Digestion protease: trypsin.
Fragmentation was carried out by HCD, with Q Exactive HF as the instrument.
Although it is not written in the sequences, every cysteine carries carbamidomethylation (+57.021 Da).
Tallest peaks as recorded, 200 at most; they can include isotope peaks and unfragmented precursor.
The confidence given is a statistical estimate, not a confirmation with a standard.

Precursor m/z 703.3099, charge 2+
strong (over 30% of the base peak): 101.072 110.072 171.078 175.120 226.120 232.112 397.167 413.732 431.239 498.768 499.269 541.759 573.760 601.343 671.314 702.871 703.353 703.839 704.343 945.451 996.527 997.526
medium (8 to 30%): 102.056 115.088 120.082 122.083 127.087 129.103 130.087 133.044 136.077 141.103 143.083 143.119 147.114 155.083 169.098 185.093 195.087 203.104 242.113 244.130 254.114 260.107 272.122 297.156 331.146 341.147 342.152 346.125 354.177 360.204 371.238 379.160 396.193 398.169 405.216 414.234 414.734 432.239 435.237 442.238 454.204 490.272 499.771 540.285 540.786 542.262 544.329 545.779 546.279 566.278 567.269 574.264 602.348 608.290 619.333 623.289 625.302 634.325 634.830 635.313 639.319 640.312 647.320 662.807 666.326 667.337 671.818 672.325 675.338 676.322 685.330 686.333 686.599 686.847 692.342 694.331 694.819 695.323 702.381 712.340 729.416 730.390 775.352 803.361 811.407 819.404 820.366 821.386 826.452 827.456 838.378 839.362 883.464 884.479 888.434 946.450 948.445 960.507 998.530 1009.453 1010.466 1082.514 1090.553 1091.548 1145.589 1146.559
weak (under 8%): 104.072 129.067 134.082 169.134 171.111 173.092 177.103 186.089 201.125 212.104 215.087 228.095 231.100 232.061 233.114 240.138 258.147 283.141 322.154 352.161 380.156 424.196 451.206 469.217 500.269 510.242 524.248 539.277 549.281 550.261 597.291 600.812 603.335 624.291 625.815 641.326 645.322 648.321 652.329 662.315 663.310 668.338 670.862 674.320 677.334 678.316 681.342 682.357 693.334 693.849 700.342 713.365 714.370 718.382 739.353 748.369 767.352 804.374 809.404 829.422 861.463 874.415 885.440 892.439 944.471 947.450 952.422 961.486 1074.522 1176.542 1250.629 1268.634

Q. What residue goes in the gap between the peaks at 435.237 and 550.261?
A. With a residue mass of 115.027, aspartate (D) matches the gap of 115.024.

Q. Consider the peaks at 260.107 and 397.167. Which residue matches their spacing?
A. The difference is 137.060, which corresponds to histidine (H), residue mass 137.059.

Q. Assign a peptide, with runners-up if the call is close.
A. {"CVHGICEDLM[Oxidation]R": "99%"}

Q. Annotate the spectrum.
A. 102.056: imm(E), 110.072: imm(H), 133.044: a1, 175.120: y1, 232.112: a2, 233.114: a2 isotope, 260.107: b2, 322.154: y2, 331.146: y5-H2O 2+, 379.160: b3-H2O, 397.167: b3, 398.169: b3 isotope, 435.237: y3, 539.277: a5, 541.759: y9-CH4SO 2+, 542.262: y9-CH4SO 2+ isotope, 550.261: y4, 567.269: b5, 573.760: y9 2+, 574.264: y9 2+ isotope, 623.289: y10 2+, 888.434: y7-CH4SO, 945.451: y8-CH4SO, 946.450: y8-CH4SO isotope, 947.450: y8-CH4SO 2nd isotope, 952.422: y7, 1009.453: y8, 1082.514: y9-CH4SO

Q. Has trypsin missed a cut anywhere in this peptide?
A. Zero missed sites.

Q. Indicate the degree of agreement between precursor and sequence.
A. Using the theoretical m/z of 703.3047, one obtains an error of +7.4 ppm.

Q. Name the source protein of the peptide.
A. Cubilin (CUBN, O60494), residues 225 to 235.